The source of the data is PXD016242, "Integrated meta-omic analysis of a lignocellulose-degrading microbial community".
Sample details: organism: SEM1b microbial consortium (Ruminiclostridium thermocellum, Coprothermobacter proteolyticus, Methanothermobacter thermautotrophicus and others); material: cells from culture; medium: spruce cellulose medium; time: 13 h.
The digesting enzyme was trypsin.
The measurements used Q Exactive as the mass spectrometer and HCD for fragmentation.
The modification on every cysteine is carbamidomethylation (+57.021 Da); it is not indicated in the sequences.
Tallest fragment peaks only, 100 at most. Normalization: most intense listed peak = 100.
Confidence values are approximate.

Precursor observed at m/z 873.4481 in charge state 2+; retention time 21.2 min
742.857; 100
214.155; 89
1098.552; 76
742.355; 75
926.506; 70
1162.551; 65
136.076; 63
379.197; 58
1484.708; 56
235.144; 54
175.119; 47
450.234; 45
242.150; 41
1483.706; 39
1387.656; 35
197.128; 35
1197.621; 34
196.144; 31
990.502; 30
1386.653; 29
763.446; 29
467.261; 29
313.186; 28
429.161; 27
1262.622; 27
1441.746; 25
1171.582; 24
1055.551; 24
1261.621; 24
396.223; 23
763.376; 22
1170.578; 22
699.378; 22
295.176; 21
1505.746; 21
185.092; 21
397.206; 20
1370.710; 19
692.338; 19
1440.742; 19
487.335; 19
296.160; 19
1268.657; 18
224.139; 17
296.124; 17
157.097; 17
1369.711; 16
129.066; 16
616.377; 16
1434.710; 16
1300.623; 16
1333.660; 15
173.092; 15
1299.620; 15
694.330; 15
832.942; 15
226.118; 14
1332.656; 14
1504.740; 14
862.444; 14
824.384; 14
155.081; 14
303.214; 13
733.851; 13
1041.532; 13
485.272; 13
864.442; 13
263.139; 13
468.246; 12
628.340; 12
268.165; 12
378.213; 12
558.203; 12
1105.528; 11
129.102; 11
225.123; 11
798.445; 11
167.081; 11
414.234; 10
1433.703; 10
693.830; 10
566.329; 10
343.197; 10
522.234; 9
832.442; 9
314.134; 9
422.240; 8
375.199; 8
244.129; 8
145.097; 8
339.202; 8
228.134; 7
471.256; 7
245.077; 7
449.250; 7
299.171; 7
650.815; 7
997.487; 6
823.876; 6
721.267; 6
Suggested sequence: QIATAVGDGAVAGIM[+15.9949]AER (secure, 99%)
Chemical formula: C72H124N22O26S | Calculated mass: 1744.8778 Da | Precursor error: +2.2 ppm | Matched intensity: 49% | Backbone bonds with an ion: 13 of 17 | Protein: Thioredoxin reductase (Cthe_1946, A3DGT5) | Protein positions: 403-420 | Protein's organism: Acetivibrio thermocellus | Precursor neutral mass: 1744.882 Da | Residues the ladder does not order: Q1-I2, G9-A10, G13-I14, A16-E17
Ion assignments: y1 at 175.119 | a2 at 214.155 | b2-H2O at 224.139 | b2-NH3 at 225.123 | ATA-H2O internal at 226.118 | AVG internal at 228.134 | b2 at 242.150 | ATA internal at 244.129 | b3-H2O at 295.176 | b3-NH3 at 296.160 | GAVA internal at 299.171 | b3 at 313.186 | ATAV internal at 343.197 | y3 at 375.199 | b4-H2O at 396.223 | b4-NH3 at 397.206 | b4 at 414.234 | b5-H2O at 467.261 | b5-NH3 at 468.246 | b5 at 485.272 | y4 at 522.234 | b6-H2O at 566.329 | y6-CH4SO at 628.340 | y6 at 692.338 | y7-CH4SO at 699.378 | y7 at 763.376 | y8-CH4SO at 798.445 | y8 at 862.444 | precursor-H2O²⁺ at 864.442 | y10-CH4SO at 926.506 | y10 at 990.502 | y11-CH4SO at 1041.532 | y12-CH4SO at 1098.552 | y11 at 1105.528 | y12 at 1162.551 | y13-CH4SO at 1197.621 | y13 at 1261.621 | y13 13C at 1262.622 | y14-CH4SO at 1268.657 | y14 at 1332.656 | y14 13C at 1333.660 | y15-CH4SO at 1369.711 | y15-CH4SO 13C at 1370.710 | y15 at 1433.703 | y15 13C at 1434.710 | y16-CH4SO at 1440.742 | y16-CH4SO 13C at 1441.746 | y16 at 1504.740 | y16 13C at 1505.746